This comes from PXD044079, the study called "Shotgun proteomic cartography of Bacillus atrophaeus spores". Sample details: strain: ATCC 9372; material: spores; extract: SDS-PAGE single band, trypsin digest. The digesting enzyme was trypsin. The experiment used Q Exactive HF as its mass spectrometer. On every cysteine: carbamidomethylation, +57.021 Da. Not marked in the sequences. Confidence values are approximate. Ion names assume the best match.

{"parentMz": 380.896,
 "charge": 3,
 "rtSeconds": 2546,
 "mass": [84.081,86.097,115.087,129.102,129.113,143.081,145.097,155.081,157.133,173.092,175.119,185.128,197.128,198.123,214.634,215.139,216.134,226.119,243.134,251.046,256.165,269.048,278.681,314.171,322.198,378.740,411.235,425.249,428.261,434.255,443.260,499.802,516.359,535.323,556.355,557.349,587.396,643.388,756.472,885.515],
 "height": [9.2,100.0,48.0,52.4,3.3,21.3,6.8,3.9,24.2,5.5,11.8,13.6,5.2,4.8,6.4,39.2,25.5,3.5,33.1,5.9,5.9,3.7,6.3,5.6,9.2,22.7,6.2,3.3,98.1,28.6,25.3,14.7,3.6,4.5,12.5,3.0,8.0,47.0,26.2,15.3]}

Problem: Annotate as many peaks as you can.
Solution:
- 84.081: immonium K-NH3
- 86.097: immonium L/I
- 115.087: a2
- 129.113: immonium R
- 143.081: b2
- 155.081: int. PG
- 157.133: int. AI-CO
- 175.119: y1
- 185.128: int. AI
- 198.123: int. SK-H2O
- 214.634: y4 2+
- 215.139: int. IE-CO
- 216.134: int. SK
- 243.134: int. IE
- 256.165: b3
- 278.681: y5 2+
- 314.171: int. AIE
- 322.198: y6 2+
- 378.740: y7 2+
- 411.235: y4-NH3
- 425.249: b9-H2O 2+
- 428.261: y4
- 434.255: b9 2+
- 443.260: y8 2+
- 499.802: y9 2+
- 535.323: y10 2+
- 556.355: y5
- 643.388: y6
- 756.472: y7
- 885.515: y8

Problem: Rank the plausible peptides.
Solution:
1. AAIELSKPGVR | 0.99